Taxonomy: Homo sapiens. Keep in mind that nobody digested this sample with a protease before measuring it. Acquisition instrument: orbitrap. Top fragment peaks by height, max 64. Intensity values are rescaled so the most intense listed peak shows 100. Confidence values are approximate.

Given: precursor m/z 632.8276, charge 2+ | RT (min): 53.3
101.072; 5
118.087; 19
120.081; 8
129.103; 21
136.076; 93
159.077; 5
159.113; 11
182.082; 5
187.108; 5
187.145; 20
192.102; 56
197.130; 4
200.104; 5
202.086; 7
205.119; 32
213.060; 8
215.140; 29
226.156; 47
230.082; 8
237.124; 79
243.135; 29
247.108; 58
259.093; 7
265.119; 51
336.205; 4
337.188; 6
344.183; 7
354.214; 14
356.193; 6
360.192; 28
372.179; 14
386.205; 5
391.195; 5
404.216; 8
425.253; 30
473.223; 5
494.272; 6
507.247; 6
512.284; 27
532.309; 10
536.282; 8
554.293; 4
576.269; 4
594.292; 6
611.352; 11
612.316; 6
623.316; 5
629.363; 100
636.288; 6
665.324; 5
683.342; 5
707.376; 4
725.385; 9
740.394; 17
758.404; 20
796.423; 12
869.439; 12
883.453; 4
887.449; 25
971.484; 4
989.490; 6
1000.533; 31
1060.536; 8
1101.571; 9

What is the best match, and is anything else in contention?
YTLEEPKQASV
Certainty: 0.99

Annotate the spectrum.
629.36: y6 | 136.08: Imm-Y | 237.12: a2 | 247.11: b2-H2O | 265.12: b2 | 226.16: int. PK | 205.12: y2 | 1000.53: y9 | 425.25: int. PKQA | 243.14: int. LE | 215.14: int. TL | 360.19: b3-H2O | 512.28: int. PKQAS | 887.45: y8 | 187.15: int. TL-CO | 758.40: y7 | 118.09: y1 | 740.39: y7-H2O | 354.21: int. PKQ | 372.18: int. LEE | 869.44: y8-H2O | 611.35: y6-H2O | 532.31: y5 | 1101.57: y10 | 404.22: y4 | 1060.54: b9 | 259.09: int. EE | 344.18: int. TLE | 507.25: b4 | 636.29: b5 | 989.49: b8 | 187.11: y2-H2O | 200.10: int. QA | 101.07: Imm-Q | 473.22: int. TLEE | 386.21: y4-H2O | 159.08: int. AS | 971.48: b8-H2O | 197.13: int. TL-H2O